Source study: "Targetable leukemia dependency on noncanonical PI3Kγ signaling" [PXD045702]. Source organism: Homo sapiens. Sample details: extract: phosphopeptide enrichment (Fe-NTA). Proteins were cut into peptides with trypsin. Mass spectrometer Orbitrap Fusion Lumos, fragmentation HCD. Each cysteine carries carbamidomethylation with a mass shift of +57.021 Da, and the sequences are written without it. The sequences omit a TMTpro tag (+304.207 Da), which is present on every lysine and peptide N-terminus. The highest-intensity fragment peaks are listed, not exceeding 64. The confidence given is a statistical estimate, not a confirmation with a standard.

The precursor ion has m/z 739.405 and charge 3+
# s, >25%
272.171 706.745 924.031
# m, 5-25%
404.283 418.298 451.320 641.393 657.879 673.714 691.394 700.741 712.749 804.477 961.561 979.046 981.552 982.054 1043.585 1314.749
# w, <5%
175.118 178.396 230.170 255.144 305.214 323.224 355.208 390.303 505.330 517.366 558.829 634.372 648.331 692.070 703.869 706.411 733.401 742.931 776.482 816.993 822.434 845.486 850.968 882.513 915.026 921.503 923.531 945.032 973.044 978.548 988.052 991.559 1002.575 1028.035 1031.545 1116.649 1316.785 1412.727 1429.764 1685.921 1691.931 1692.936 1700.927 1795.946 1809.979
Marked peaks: 175.118 (y(1)+); 255.144 (y(2)-NH3+); 272.171 (y(2)+); 305.214 (intact tag); 355.208 (y(3)-H3PO4+); 390.303 (a(1)+); 418.298 (b(1)+); 505.330 (b(2)+); 558.829 (y(7)-H3PO4++); 634.372 (b(3)+); 657.879 (y(9)-H3PO4++); 691.394 (b(4)+); 706.745 (parent-H3PO4+++); 733.401 (parent-H2O+++); 742.931 (y(11)-H3PO4++); 776.482 (a(5)+); 804.477 (b(5)+); 816.993 (b(10)++); 850.968 (y(13)-H3PO4++); 882.513 (b(11)++); 924.031 (b(12)-H3PO4++); 1002.575 (b(7)+); 1116.649 (y(7)-H3PO4+); 1314.749 (y(9)-H3PO4+); 1412.727 (y(9)+); 1700.927 (y(13)-H3PO4+)
Best hit: ISEGLPTPTKMT[Phospho]PR [99%]
Theoretical neutral mass: 2215.1933 Da | Cleavages seen: 10 of 13 | From protein: Retinoblastoma-associated protein (RB1, P06400) | Protein positions: 815-828 | Observed mass: 2215.193 Da | Stretches of unproven order: P6-T7, P8-K10